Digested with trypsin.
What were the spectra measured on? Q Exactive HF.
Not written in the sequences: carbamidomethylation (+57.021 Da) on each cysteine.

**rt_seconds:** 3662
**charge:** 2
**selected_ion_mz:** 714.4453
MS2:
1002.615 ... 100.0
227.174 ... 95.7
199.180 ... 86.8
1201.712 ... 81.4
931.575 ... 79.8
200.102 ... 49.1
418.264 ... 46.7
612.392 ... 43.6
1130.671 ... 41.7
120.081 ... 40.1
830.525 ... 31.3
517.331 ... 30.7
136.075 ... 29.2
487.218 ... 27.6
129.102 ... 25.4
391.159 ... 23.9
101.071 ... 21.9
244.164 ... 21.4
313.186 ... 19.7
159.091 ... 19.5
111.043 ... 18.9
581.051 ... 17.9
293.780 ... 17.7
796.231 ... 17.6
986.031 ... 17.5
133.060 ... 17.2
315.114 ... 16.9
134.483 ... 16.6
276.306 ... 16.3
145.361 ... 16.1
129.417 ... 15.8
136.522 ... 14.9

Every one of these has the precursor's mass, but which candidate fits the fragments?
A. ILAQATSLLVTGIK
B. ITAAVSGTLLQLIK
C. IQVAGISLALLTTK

A
Ion matches (b and y): 8 for A, 0 for B and 0 for C.

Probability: 99%
Matched peaks: 101.07 imm. Q, 129.10 y1-H2O, 199.18 a2, 200.10 int. AQ, 227.17 b2, 313.19 int. LAQ, 418.26 y4, 517.33 y5, 830.53 y8, 931.58 y9, 1002.62 y10, 1130.67 y11, 1201.71 y12